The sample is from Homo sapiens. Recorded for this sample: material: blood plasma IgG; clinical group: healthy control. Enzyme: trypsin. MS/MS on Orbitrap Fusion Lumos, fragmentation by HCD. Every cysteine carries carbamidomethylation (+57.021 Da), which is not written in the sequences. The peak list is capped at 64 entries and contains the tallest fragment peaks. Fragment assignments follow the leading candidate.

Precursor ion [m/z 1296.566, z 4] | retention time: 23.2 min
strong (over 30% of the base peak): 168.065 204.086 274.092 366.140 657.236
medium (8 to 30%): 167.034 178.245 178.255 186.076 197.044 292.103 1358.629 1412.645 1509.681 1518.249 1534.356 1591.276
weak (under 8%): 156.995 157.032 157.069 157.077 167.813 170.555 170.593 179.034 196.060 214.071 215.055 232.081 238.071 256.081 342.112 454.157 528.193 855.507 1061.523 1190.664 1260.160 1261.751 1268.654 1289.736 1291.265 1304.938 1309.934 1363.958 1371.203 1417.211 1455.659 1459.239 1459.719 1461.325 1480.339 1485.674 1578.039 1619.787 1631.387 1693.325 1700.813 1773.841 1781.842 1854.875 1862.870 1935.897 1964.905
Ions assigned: none
Peptide candidates: no reliable match